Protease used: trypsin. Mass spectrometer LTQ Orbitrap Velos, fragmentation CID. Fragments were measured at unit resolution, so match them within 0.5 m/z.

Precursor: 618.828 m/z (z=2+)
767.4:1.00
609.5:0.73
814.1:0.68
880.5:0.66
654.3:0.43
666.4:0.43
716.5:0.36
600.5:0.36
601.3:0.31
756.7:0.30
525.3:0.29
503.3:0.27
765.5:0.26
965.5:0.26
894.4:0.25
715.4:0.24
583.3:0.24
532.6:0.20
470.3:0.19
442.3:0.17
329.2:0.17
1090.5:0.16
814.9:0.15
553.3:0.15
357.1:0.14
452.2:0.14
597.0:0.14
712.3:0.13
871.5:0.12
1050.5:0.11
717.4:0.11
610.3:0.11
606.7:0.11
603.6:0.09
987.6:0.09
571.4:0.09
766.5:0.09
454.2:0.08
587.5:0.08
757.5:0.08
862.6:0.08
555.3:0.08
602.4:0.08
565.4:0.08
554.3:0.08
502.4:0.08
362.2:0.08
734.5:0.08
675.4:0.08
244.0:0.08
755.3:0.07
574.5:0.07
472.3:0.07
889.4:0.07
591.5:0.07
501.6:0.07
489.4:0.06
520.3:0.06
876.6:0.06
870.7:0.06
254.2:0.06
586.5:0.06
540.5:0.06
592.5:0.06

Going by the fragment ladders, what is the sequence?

Neutral mass 1235.641 Da (precursor m/z 618.828, 2+).

The y ladder begins at 19.018 (water plus a proton) and is read from the C-terminus:
y? 362.2: +343.2 = a gap (residues unknown)
y? 525.3: +163.1 = Y
y? 654.3: +129.0 = E
y? 767.4: +113.1 = L/I
y? 880.5: +113.1 = L/I
y? 1050.5: +170.0 = a gap, perhaps A + V, or G + L/I
Difference between MH+ and the last y ion: 186.1 = a gap, perhaps W, or A + D, or E + G, or S + V

Reading the b ions from the N-terminus, with a proton (1.007) as the start:
b? 244.0: +243.0 = a gap, perhaps D + K/Q, or E + N, or G + W, or R + S
b? 357.1: +113.1 = L/I
b? 470.3: +113.2 = L/I
b? 583.3: +113.0 = L/I
b? 712.3: +129.0 = E
b? 1090.5: +378.2 = a gap (residues unknown)
From the end of the b ladder to the whole peptide (MH+, less water): 128.1 = K/Q

Between the cleavages of b 244.0 and y 1050.5, by the precursor mass: 56.8 = G
Between the cleavages of b 1090.5 and y 362.2, by the precursor mass: 215.0 = a gap, perhaps K/Q + S, or N + T

What the steps support is <186.1>GLLLEY<215.0>(K/Q); they leave the rest open. Mass does not tell L from I, so L stands for either.

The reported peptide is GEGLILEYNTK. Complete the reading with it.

- GE: calculated 186.064, observed 186.1
- NT: calculated 215.091, observed 215.0
Total: 1235.640 Da calculated, 1235.641 Da from the precursor.

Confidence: 0.99
Matched peaks: y3 362.2; y4 525.3; y5 654.3; y6 767.4; y7 880.5; y9 1050.5; b3 244.0; b4 357.1; b5 470.3; b6 583.3; b7 712.3; b10 1090.5; b5-18 452.2; b6-18 565.4; a4 329.2; a5 442.3; a6 555.3; precursor-18^2+ 609.5